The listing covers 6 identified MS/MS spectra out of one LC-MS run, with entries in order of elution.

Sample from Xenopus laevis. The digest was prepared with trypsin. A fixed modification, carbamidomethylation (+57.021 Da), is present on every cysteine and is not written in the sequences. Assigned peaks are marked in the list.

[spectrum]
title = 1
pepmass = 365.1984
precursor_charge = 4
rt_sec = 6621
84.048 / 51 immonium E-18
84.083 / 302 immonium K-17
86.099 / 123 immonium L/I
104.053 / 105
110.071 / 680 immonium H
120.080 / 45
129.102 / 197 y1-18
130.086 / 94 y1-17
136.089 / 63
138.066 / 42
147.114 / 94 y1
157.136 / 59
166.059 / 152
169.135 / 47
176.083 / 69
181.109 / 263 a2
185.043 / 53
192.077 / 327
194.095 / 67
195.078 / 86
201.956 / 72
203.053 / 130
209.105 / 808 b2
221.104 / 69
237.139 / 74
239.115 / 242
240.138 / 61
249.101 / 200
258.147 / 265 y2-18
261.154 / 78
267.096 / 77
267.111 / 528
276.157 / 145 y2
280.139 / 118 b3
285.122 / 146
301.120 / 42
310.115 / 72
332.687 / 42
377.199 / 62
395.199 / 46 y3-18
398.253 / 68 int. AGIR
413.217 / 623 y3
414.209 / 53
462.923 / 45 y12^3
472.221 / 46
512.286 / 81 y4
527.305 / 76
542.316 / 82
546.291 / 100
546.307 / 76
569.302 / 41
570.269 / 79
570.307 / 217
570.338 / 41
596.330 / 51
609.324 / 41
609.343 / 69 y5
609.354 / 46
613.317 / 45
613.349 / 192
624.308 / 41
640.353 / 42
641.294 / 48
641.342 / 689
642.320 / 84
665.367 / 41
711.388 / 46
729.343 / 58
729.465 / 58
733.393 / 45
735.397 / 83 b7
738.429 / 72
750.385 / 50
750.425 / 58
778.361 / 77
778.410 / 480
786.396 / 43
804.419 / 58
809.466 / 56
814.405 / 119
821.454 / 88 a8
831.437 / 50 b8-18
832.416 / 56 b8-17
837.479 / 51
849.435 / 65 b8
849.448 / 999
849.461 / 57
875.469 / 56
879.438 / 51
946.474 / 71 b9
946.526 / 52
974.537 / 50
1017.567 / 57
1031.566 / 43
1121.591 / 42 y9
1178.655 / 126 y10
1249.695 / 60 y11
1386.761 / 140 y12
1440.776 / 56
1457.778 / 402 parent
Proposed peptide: AHAGIRENPVHEK (near certain, 99%)
Modifications: none
Observed mass: 1456.764 Da

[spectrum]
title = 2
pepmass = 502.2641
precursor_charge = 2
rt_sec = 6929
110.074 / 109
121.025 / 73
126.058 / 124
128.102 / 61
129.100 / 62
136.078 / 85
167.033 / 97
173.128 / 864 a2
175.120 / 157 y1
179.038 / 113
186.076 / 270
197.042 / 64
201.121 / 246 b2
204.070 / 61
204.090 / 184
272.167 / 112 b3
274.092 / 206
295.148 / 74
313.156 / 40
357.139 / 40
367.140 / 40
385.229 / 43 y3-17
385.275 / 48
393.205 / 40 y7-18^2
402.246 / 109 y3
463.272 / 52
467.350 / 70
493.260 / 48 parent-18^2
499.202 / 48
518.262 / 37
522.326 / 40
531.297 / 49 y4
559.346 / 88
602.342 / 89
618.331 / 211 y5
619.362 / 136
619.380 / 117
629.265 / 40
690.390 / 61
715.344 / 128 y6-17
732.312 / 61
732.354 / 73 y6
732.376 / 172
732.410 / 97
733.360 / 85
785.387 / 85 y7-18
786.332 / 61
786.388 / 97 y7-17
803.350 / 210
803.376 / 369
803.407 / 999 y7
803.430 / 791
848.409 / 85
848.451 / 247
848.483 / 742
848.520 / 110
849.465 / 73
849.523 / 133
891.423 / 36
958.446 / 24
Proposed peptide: TVANSENIR (near certain, 99%)
Modifications: none
Observed mass: 1002.514 Da

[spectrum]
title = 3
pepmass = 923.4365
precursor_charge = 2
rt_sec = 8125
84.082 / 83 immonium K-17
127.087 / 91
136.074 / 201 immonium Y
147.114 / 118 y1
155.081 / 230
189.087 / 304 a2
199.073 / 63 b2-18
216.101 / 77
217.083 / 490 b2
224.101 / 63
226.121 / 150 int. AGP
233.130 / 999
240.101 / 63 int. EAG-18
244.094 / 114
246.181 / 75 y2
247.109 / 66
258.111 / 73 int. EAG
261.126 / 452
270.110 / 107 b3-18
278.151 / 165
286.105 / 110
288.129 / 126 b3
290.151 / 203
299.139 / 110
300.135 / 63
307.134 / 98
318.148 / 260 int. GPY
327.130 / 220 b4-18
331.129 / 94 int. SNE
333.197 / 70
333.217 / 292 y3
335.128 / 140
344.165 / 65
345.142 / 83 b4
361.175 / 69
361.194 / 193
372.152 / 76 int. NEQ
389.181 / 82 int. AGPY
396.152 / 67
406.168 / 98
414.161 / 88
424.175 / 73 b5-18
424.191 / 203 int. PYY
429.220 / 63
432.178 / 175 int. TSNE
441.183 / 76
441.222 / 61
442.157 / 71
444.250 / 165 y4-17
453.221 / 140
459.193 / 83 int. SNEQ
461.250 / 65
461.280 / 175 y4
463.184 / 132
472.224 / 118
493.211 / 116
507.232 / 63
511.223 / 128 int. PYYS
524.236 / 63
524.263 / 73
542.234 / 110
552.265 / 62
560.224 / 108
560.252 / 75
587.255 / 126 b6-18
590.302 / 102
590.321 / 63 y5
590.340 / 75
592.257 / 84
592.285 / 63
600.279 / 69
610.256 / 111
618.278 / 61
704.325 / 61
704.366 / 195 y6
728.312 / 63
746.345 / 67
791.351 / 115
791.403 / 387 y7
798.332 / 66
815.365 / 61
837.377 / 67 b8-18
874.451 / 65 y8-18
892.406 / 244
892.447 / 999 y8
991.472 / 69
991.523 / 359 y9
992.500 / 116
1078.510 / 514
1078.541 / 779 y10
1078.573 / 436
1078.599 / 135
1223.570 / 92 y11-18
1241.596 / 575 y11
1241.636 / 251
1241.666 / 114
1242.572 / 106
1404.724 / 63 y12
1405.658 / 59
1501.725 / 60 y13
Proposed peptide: SEAGPYYSVTSNEQSVK (near certain, 99%)
Modifications: none
Observed mass: 1844.858 Da

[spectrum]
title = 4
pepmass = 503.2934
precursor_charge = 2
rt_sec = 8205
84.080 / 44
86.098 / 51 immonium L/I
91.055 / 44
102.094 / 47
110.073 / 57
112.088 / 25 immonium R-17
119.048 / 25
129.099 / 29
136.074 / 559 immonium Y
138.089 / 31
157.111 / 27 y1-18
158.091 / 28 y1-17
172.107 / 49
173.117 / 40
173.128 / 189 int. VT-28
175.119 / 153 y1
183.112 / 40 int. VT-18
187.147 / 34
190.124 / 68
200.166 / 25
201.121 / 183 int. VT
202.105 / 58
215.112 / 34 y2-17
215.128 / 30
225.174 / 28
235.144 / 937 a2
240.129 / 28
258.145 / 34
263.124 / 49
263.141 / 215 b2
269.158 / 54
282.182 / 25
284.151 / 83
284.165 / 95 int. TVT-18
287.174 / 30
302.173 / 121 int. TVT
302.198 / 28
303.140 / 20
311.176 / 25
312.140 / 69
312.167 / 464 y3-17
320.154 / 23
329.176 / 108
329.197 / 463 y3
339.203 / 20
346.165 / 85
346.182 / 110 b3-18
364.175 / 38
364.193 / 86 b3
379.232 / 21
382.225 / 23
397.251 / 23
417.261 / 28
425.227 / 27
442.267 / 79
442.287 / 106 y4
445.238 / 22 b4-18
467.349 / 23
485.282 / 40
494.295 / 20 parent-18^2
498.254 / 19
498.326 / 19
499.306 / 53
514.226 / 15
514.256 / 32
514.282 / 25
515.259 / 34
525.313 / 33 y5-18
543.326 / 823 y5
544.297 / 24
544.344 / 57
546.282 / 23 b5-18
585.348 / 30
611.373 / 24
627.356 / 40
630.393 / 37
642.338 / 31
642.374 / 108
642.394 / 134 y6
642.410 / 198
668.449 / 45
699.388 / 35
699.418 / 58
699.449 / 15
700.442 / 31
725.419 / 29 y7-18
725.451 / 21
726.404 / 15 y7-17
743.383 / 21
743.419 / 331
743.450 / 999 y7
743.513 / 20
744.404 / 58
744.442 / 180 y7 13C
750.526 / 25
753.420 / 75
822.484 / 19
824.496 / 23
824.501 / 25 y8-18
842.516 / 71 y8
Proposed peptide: YVTVTIPGR (near certain, 99%)
Modifications: none
Observed mass: 1004.572 Da

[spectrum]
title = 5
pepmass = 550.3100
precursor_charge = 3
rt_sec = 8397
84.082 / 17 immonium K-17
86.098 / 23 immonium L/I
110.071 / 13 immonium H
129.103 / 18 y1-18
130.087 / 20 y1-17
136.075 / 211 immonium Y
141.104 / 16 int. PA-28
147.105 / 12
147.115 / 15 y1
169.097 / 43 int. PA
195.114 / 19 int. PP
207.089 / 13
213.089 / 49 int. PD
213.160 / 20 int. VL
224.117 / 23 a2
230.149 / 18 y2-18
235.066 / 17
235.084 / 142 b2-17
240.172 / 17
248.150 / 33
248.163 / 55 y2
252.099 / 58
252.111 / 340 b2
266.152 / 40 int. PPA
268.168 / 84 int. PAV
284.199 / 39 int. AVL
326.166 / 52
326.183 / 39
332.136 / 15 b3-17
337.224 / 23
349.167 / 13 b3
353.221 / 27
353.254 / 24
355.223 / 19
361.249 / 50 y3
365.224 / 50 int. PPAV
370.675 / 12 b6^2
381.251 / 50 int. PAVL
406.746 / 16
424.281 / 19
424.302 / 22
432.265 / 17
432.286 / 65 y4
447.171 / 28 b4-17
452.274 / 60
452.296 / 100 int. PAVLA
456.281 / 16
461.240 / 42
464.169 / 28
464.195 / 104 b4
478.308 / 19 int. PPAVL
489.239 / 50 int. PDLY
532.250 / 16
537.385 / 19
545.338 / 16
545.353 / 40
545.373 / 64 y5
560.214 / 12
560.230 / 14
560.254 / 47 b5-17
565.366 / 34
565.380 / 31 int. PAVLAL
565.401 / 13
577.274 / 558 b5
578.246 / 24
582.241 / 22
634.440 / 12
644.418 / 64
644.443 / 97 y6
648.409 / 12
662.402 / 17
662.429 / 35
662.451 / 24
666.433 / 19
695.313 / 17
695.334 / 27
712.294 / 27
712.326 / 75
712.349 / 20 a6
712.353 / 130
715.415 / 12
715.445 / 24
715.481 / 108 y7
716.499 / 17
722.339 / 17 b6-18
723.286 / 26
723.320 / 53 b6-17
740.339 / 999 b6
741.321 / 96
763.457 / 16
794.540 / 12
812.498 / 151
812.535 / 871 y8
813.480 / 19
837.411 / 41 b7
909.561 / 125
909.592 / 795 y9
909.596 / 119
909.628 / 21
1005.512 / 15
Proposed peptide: NHPDLYPPAVLALTK (near certain, 99%)
Modifications: none
Observed mass: 1647.908 Da

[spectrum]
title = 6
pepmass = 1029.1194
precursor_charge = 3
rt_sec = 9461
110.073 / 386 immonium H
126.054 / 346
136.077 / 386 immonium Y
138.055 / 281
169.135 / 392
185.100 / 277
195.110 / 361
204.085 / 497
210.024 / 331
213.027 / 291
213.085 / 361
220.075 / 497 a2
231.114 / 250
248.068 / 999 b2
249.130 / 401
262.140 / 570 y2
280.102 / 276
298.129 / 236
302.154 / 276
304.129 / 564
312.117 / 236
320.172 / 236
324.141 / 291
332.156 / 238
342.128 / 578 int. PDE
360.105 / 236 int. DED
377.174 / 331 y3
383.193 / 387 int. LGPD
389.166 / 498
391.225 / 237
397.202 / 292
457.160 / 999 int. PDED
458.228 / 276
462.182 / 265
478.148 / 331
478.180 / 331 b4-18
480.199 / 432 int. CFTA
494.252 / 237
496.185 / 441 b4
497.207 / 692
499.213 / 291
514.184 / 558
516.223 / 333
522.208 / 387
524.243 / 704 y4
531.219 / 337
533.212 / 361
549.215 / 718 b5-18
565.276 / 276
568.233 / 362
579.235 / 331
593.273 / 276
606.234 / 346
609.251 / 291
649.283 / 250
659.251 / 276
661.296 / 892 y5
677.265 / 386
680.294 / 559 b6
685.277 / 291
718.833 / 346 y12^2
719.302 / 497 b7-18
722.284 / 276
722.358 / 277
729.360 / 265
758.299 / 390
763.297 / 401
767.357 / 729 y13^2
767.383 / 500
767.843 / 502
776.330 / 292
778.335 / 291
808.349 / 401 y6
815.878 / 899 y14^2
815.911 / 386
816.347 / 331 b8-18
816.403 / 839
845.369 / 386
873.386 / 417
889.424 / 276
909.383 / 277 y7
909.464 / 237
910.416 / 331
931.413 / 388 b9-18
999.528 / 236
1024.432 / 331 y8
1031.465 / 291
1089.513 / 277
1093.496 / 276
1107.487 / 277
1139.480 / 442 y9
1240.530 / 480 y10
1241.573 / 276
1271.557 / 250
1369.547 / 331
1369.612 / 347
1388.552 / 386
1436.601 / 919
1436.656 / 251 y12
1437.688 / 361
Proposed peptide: SCFTALGPDEDYVPPPVTDDTFHFDDK (near certain, 99%)
Modifications: only the fixed ones
Observed mass: 3084.336 Da